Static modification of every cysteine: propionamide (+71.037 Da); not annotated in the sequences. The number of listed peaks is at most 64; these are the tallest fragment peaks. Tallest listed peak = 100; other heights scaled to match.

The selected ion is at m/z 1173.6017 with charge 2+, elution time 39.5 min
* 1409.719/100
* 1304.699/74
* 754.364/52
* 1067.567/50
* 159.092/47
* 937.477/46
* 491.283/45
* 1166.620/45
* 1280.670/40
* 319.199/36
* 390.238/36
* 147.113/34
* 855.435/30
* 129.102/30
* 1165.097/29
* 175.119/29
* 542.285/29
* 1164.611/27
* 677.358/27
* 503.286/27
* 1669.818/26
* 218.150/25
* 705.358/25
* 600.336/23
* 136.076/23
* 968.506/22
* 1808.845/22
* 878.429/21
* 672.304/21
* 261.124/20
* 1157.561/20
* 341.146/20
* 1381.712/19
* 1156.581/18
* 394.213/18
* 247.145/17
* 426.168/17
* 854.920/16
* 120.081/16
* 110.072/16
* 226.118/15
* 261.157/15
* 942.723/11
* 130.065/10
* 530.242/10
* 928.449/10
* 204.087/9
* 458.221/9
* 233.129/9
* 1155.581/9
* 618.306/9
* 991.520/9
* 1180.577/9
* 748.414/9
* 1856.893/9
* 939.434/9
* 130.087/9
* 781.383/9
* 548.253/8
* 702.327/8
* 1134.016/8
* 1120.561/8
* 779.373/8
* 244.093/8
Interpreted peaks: 147.11 is y1, 218.15 is y2, 319.20 is y3, 390.24 is y4, 491.28 is y5, 677.36 is y6, 937.48 is y8, 1180.58 is y10, 542.29 is b4, 754.36 is b6, 968.51 is b8, 1067.57 is b9, 1166.62 is b10, 1280.67 is b11, 1409.72 is b12, 705.36 is b12²⁺, 1669.82 is b14, 928.45 is b15²⁺, 129.10 is y1-H2O, 130.09 is y1-NH3, 1164.61 is precursor-H2O²⁺, 1165.10 is precursor-NH3²⁺, 233.13 is int. PY-CO, 244.09 is int. NE, 261.12 is int. PY, 341.15 is int. NEP, 548.25 is int. PYWT, 136.08 is imm. Y, 159.09 is imm. W
Ranking:
  AWQRPDTIVVNEPYWTATAK, probability 99%
Modifications: none
Elemental formula: C108H160N28O31
Monoisotopic mass: 2345.1804 Da
Backbone bonds with an ion: 13 of 19
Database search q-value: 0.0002
Residues the ladder does not order: A1-R4, P5-D6, T7-I8, P13-Y14

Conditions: Digestion: trypsin. The mass spectrometer was Q Exactive.